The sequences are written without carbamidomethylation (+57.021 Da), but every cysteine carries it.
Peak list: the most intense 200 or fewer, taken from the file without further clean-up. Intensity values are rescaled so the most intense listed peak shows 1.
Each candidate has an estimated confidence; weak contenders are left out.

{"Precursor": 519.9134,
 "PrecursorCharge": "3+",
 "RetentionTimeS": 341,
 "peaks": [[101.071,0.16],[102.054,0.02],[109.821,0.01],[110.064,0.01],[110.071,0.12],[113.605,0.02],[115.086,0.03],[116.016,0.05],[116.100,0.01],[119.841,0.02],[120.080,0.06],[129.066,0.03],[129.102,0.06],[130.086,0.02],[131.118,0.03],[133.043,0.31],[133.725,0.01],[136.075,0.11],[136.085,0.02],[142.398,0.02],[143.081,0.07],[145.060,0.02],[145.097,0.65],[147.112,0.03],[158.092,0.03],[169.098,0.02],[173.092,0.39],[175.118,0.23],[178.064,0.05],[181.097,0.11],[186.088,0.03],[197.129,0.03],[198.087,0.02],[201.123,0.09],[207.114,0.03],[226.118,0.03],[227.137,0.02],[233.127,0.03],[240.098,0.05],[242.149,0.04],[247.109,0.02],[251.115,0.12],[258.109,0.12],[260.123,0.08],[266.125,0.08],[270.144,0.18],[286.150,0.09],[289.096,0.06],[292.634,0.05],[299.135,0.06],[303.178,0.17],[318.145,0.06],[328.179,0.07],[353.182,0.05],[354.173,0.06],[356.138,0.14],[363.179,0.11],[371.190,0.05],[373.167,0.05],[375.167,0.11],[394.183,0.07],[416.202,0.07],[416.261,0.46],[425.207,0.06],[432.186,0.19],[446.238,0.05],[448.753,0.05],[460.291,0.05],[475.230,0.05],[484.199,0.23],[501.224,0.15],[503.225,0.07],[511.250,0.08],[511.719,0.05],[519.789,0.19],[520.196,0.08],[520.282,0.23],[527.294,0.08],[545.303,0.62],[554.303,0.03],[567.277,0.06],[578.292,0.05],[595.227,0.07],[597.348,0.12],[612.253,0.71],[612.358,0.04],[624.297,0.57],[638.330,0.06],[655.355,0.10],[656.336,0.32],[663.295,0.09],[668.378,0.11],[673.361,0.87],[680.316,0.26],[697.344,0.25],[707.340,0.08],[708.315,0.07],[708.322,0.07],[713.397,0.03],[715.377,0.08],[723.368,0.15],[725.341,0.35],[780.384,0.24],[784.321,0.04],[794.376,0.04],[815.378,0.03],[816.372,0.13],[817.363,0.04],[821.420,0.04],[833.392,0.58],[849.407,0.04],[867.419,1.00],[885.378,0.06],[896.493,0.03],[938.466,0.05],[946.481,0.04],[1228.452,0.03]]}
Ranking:
1) SMHQQLCQELQR (prob. 0.99)
PTMs: only the fixed ones
Elemental formula: C62H104N22O21S2
Calculated monoisotopic mass: 1556.7188 Da
Mass error: -0.3 ppm
Intensity explained: 48%
Cleavages seen: 9 of 11
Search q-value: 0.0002
Peak annotations: 673.361 = y5+ | 612.253 = b5+ | 545.303 = y4+ | 833.392 = y6+ | 416.261 = y3+ | 725.341 = b6+ | 656.336 = y5-NH3+ | 133.043 = imm(C(cam)) | 697.344 = a6+ | 484.199 = b4+ | 175.118 = y1+ | 303.178 = y2+ | 101.071 = imm(Q) | 356.138 = b3+ | 816.372 = y6-NH3+ | 258.109 = int(QE) | 110.071 = imm(H) | 363.179 = b6++ | 655.355 = y5-H2O+ | 286.150 = y2-NH3+ | 266.125 = int(HQ) | 527.294 = y4-H2O+ | 328.179 = y5-H2O++ | 708.315 = b6-NH3+ | 394.183 = int(HQQ) | 595.227 = b5-NH3+ | 289.096 = int(CQ) | 885.378 = b7+ | 354.173 = b6-H2O++ | 353.182 = int(QEL-H2O) | 240.098 = int(QE-H2O) | 371.190 = int(QEL) | 946.481 = y7+ | 242.149 = int(QL) | 815.378 = y6-H2O+ | 158.092 = y1-NH3+ | 102.054 = imm(E)

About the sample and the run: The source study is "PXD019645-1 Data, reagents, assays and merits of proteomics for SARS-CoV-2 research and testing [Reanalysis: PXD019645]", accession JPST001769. Proteins were cut into peptides with trypsin. The instrument used was Orbitrap Fusion Lumos.